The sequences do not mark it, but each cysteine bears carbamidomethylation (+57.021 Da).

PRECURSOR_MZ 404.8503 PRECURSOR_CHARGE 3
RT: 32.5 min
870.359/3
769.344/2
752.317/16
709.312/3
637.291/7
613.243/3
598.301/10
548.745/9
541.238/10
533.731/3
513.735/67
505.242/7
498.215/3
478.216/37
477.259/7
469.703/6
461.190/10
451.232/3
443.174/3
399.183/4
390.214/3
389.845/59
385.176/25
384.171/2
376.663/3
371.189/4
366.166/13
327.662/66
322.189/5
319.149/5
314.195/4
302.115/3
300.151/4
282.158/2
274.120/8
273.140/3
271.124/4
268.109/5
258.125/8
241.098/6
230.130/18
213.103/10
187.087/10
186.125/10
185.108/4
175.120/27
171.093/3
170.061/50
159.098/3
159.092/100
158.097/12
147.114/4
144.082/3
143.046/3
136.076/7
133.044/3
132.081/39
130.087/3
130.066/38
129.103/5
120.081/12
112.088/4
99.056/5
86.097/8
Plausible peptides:
- WAWDCYRR (confidence 0.99)
Modified residues: only the fixed ones
Formula: C55H73N17O13S
Monoisotopic mass: 1211.5294 Da
Precursor mass error: -0.3 ppm
Order not fixed by the main ion series: C5-R7
Fragment annotation:
870.359/3 "unassigned"
769.344/2 "y5+"
752.317/16 "y5-NH3+"
709.312/3 "unassigned"
637.291/7 "y4-NH3+"
613.243/3 "unassigned"
598.301/10 "unassigned"
548.745/9 "unassigned"
541.238/10 "unassigned"
533.731/3 "unassigned"
513.735/67 "y7++"
505.242/7 "unassigned"
498.215/3 "unassigned"
478.216/37 "y6++"
477.259/7 "y3-NH3+"
469.703/6 "y6-NH3++"
461.190/10 "unassigned"
451.232/3 "unassigned"
443.174/3 "unassigned"
399.183/4 "unassigned"
390.214/3 "unassigned"
389.845/59 "unassigned"
385.176/25 "y5++"
384.171/2 "unassigned"
376.663/3 "y5-NH3++"
371.189/4 "unassigned"
366.166/13 "unassigned"
327.662/66 "y4++"
322.189/5 "unassigned"
319.149/5 "y4-NH3++"
314.195/4 "y2-NH3+"
302.115/3 "int(WD)"
300.151/4 "unassigned"
282.158/2 "unassigned"
274.120/8 "int(WD-CO)"
273.140/3 "unassigned"
271.124/4 "unassigned"
268.109/5 "unassigned"
258.125/8 "b2+"
241.098/6 "unassigned"
230.130/18 "a2+"
213.103/10 "unassigned"
187.087/10 "unassigned"
186.125/10 "unassigned"
185.108/4 "unassigned"
175.120/27 "y1+"
171.093/3 "unassigned"
170.061/50 "unassigned"
159.098/3 "unassigned"
159.092/100 "W immonium"
158.097/12 "unassigned"
147.114/4 "unassigned"
144.082/3 "unassigned"
143.046/3 "unassigned"
136.076/7 "Y immonium"
133.044/3 "C(cam) immonium"
132.081/39 "unassigned"
130.087/3 "unassigned"
130.066/38 "unassigned"
129.103/5 "unassigned"
120.081/12 "unassigned"
112.088/4 "R-NH3 immonium"
99.056/5 "unassigned"
86.097/8 "unassigned"

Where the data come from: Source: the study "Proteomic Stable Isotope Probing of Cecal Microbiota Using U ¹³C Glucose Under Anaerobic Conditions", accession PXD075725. Conditions of this sample: organism: mouse cecal microbiota; treatment: 100% U-13C glucose labelling; medium: deoxygenated M9 medium with 0.3 g/L sodium thioglycolate; setting: anaerobic incubation. The sample was digested using trypsin. Acquisition details: instrument Orbitrap Fusion Lumos, fragmentation HCD.